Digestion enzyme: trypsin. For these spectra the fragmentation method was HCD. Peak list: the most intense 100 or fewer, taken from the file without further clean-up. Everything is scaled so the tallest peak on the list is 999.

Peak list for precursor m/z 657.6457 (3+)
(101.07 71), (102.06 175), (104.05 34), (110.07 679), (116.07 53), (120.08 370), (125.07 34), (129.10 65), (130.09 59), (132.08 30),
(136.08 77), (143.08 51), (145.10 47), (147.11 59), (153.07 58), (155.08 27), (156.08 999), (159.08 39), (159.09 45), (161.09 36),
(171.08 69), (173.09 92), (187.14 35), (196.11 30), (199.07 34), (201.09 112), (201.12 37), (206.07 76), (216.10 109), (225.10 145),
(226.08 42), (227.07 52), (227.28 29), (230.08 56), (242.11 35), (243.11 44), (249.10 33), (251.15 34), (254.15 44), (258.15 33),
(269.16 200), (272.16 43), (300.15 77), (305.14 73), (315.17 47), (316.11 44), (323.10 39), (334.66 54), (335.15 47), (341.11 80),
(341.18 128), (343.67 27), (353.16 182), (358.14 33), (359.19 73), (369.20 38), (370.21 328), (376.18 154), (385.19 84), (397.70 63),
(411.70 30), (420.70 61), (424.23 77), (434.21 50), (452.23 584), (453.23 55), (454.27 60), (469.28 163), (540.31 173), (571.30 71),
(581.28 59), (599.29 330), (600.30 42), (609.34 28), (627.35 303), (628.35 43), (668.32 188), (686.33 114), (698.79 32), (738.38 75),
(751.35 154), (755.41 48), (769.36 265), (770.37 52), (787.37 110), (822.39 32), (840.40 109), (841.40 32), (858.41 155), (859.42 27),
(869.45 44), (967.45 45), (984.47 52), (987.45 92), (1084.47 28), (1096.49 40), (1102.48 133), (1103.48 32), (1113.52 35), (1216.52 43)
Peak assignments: imm. Q 101.07, imm. E 102.06, imm. H 110.07, imm. F 120.08, internal TA-CO 145.10, internal TA-H2O 155.08, y1 156.08, internal SA 159.08, internal TA 173.09, internal AE 201.09, internal VT 201.12, internal SQ 216.10, b2 225.10, internal DN 230.08, internal NQ 243.11, y2-H2O 251.15, internal AVT-H2O 254.15, internal SAV 258.15, y2 269.16, internal AVT 272.16, b5 2+ 300.15, internal SQV 315.17, internal AED 316.11, b6-H2O 2+ 334.66, b3-H2O 335.15, b6 2+ 343.67, b3 353.16, internal DNQ 358.14, internal SAVT 359.19, y7-H2O 2+ 369.20, y3 370.21, b7-H2O 2+ 385.19, b8-H2O 2+ 420.70, a4 424.23, b4-H2O 434.21, b4 452.23, b4 iso1 453.23, y4 469.28, y5 540.31, a5 571.30, b5-H2O 581.28, b5 599.29, b5 iso1 600.30, y6-H2O 609.34, y6 627.35, y6 iso1 628.35, b6-H2O 668.32, b6 686.33, y7-NH3 738.38, y14-H2O 2+ 751.35, y7 755.41, b7-H2O 769.36, b7-H2O iso1 770.37, b7 787.37, b8-H2O 840.40, b8-H2O iso1 841.40, b8 858.41, b8 iso1 859.42, y8 869.45, y9-NH3 967.45, y9 984.47, b9 987.45, b10-H2O 1084.47, y10-NH3 1096.49, b10 1102.48, b10 iso1 1103.48, y10 1113.52, b11 1216.52
Possible identities: {"HSQVFSTAEDNQSAVTIH": "near certain, 99%"}
Modifications: none
Calculated monoisotopic mass: 1969.9130 Da
Share of listed intensity explained: 83%
Bonds covered: 16 of 17
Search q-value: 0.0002
Observed mass: 1969.915 Da
Cleavage: one end was not made by the enzyme
Order not fixed by the main ion series: H1-S2